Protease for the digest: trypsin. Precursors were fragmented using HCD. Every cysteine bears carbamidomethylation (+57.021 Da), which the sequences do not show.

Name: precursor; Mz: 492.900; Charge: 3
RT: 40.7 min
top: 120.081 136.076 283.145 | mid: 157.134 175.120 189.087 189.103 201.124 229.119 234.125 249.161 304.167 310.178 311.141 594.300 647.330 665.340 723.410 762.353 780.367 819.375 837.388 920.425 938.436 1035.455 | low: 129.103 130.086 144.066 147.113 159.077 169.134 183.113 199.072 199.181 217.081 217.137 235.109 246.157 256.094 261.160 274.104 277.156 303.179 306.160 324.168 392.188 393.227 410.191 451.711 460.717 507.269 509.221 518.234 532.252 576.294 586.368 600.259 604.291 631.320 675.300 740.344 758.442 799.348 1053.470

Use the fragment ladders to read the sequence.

The precursor m/z of 492.900 at charge 3+ translates to a neutral mass of 1475.678 Da.

y fragments, read from the C-terminus, starting with one water and one proton (19.018):
y1 175.120: +156.102 = R
y2 246.157: +71.037 = A
y3 393.227: +147.070 = F
y4 507.269: +114.042 = N
y5 594.300: +87.031 = S
y6 665.340: +71.040 = A
y7 780.367: +115.027 = D
y8 837.388: +57.021 = G
y9 938.436: +101.048 = T
y10 1053.470: +115.034 = D
Intact peptide (MH+) less the final y ion: 423.22 = a stretch that the mass alone does not identify

Together the steps give [423.22]DTGDASNFAR, with each open stretch written as its mass.

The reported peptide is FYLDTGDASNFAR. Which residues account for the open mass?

Gap 423.22 -> FYL (423.216)
The whole peptide comes to 1475.668 Da, against 1475.678 measured.

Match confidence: 99%
Annotation: 120.081 F immonium, 136.076 Y immonium, 159.077 internal-TG, 175.120 y1, 189.087 internal-DT-CO, 199.072 internal-DT-H2O, 201.124 internal-LD-CO, 217.081 internal-DT, 229.119 internal-LD, 246.157 y2, 249.161 internal-YL-CO, 256.094 internal-DTG-H2O, 274.104 internal-DTG, 277.156 internal-YL, 283.145 a2, 311.141 b2, 324.168 y6-H2O²⁺, 393.227 y3, 410.191 y8-H2O²⁺, 460.717 y9-H2O²⁺, 507.269 y4, 518.234 y10-H2O²⁺, 576.294 y5-H2O, 594.300 y5, 647.330 y6-H2O, 665.340 y6, 762.353 y7-H2O, 780.367 y7, 819.375 y8-H2O, 837.388 y8, 920.425 y9-H2O, 938.436 y9, 1035.455 y10-H2O, 1053.470 y10